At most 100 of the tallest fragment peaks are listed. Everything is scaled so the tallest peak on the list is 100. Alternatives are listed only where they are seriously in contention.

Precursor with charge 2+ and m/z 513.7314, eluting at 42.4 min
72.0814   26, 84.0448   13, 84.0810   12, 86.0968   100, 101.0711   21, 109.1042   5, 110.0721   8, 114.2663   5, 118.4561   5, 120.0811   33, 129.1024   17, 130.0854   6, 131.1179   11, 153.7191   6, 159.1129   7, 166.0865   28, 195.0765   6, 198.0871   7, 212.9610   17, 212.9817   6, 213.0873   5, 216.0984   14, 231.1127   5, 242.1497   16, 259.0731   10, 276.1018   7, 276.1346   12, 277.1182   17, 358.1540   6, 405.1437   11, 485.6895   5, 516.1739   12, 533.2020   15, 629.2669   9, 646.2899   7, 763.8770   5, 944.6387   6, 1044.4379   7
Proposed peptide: QM[+15.9949]EQISQF (confidence 99%)
Calculated monoisotopic mass: 1025.4488 Da
Mass error: -0.5 ppm
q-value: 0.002
Neutral mass: 1025.448 Da
Fragment annotation:
m/z 84.0448: immonium E-18
m/z 86.0968: immonium L/I
m/z 101.0711: a1
m/z 120.0811: immonium F
m/z 166.0865: y1
m/z 198.0871: int(SQ-18)
m/z 216.0984: int(SQ)
m/z 242.1497: int(QI)
m/z 259.0731: b2-17
m/z 276.1018: b2
m/z 276.1346: y2-18
m/z 277.1182: y2-17
m/z 405.1437: b3
m/z 516.1739: b4-17
m/z 533.2020: b4
m/z 629.2669: b5-17
m/z 646.2899: b5

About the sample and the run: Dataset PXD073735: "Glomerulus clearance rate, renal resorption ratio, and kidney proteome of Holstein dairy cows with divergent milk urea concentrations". Sample organism: Bos taurus. Sample details: strain: German Holstein; material: kidney cortex and medulla; medium: total mixed ration, 15% crude protein. Protease for the digest: trypsin. Mass spectrometer: Q Exactive HF.